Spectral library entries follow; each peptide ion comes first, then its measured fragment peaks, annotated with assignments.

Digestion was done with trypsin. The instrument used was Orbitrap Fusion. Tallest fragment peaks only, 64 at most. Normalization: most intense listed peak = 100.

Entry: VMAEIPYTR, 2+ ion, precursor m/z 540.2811
110.071(4),120.080(9),127.086(4),
129.102(19),130.086(5),136.075(10) <Imm-Y>,
143.117(6),147.112(9),155.117(42),
159.077(4),173.450(22),175.118(14) <y1>,
185.166(3),191.084(10),193.080(3),
197.128(5),201.086(8) <int. AE>,201.123(6),
203.121(70) <a2>,209.103(6),215.139(4),
219.079(12),221.075(5),228.134(4),
231.116(29) <b2>,256.091(4),274.187(21),
302.153(10) <b3>,332.127(12) <int. MAE>,334.107(8),
389.212(4),419.194(4),430.243(4),
431.195(10) <b4>,445.212(4) <int. MAEI>,471.250(7),
507.275(5),507.775(13),517.272(8),
519.268(7),534.959(4),536.282(75) <y4>,
558.309(3),577.311(5),578.312(8),
593.304(4),597.309(4),630.353(11),
631.358(13) <y5-H2O>,649.365(30) <y5>,705.363(5),
706.369(11),743.433(4),744.438(7),
745.442(8),778.408(26) <y6>,806.413(6),
849.445(100) <y7>,858.462(8),859.466(12),
860.470(16),931.505(5),941.493(6),
980.484(10) <y8>
Confidence: near certain